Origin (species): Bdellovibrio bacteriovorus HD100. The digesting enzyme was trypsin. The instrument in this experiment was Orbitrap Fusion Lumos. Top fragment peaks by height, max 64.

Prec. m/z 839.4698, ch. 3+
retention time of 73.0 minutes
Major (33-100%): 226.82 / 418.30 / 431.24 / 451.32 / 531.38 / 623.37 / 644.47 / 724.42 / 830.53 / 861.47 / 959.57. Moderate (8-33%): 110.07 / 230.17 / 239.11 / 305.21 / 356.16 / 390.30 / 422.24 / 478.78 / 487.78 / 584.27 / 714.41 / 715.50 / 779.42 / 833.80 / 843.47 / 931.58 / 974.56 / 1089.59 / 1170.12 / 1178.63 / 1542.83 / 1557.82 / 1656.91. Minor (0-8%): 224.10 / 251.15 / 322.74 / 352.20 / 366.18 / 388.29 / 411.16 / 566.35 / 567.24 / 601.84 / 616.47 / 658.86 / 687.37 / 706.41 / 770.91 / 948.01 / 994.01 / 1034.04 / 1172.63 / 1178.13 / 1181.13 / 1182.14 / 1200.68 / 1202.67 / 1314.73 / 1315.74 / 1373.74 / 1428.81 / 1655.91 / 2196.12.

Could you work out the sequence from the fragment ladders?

Precursor m/z 839.4698, charge 3+, neutral mass 2515.388 Da.

y ladder as read from the C-terminus, with water plus a proton (19.018) as the base:
y1 451.32: +432.30 = K(+304.21)
y2 566.35: +115.03 = D
y3 623.37: +57.02 = G
y4 724.42: +101.05 = T
y5 861.47: +137.05 = H
y6 974.56: +113.09 = L/I
y7 1089.59: +115.03 = D
y8 1202.67: +113.08 = L/I
y10 1373.74: +171.07 = maybe G + N; order not shown
y12 1557.82: +184.08 = maybe P + S; order not shown
Beyond the last y ion, up to the whole peptide (MH+): 958.57 = an unread stretch

b series (read from the N-terminus; start 1.007, a proton):
b1 418.30: +417.29 = L/I with the terminal +304.21
b2 531.38: +113.08 = L/I
b3 644.47: +113.09 = L/I
b4 715.50: +71.03 = A
b5 830.53: +115.03 = D
b6 959.57: +129.04 = E
b? 1200.68: +241.11 = an unread stretch
b? 1314.73: +114.05 = N
b? 1542.83: +228.10 = maybe D + L/I, or E + V, or M + P, or N + N; order not shown
b? 1655.91: +113.08 = L/I

The complement of y 1373.74 lies 57.02 from b 1200.68: G

These steps get as far as [+304.2071]-LLLADE[gap 184.08]GNLDLHTGDK[+304.2071], leaving the gaps open. Leu and Ile weigh the same, so both are written L.

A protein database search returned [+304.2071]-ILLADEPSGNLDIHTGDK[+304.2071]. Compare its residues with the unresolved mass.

184.08 = PS (calculated 184.085)
The whole peptide comes to 2515.378 Da, against 2515.388 measured.

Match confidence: almost certain, 99%
Annotated peaks: 451.32 y(1) +K[+304.2071] | 566.35 y(2) +D | 623.37 y(3) +G | 724.42 y(4) +T | 861.47 y(5) +H | 431.24 y(5)^2 | 974.56 y(6) +I | 487.78 y(6)^2 | 1089.59 y(7) +D | 1202.67 y(8) +L | 601.84 y(8)^2 | 658.86 y(9)^2 +N | 1373.74 y(10) +G | 687.37 y(10)^2 | 1557.82 y(12) +PS | 779.42 y(12)^2 | 418.30 b(1) +[+304.2071]-I | 531.38 b(2) +L | 644.47 b(3) +L | 715.50 b(4) +A | 830.53 b(5) +D | 959.57 b(6) +E | 1200.68 b(9) +PSG | 1314.73 b(10) +N | 1542.83 b(12) +LD | 1655.91 b(13) +I | 706.41 y(4)-H2O | 843.47 y(5)-H2O | 422.24 y(5)-H2O^2 | 478.78 y(6)-H2O^2 | 390.30 a(1) | 616.47 a(3) | 931.58 a(6) | 833.80 parent-NH3^3 | 239.11 internal-HT | 251.15 internal-IH | 352.20 internal-IHT | 356.16 internal-PSGN | 366.18 internal-DIH | 411.16 internal-HTGD | 584.27 internal-PSGNLD | 110.07 immonium H | 305.21 tag ion | 1315.74 b(10) iso1